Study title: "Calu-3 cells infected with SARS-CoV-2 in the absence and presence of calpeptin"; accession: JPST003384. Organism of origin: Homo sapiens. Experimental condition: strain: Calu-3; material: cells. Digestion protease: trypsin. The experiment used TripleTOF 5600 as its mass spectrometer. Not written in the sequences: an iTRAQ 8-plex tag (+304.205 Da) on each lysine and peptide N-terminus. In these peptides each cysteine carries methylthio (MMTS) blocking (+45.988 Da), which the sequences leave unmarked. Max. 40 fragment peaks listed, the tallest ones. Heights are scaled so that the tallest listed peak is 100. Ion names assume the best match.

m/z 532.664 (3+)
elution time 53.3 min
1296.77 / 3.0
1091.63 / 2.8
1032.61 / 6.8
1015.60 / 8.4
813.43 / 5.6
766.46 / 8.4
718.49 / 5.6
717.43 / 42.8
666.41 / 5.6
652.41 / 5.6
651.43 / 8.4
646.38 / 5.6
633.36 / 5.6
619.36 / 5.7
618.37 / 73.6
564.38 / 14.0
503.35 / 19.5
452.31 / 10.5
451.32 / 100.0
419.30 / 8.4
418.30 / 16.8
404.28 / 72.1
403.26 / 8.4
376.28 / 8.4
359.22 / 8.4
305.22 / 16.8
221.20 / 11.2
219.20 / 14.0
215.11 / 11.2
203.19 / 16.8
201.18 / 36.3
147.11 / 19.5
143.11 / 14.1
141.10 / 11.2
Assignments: 451.32: y1, 618.37: b3, 404.28: b1, 717.43: b4, 503.35: b2, 376.28: a1, 651.43: y3, 766.46: y4
ID: VVDVLDSIK (prob. 99%)
Chemical formula: C58[13C]14H126N16[15N]2O21; Matched intensity: 55%; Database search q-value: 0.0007; Organism: Homo sapiens; Observed mass: 1594.970 Da; Residues the ladder does not order: S7-I8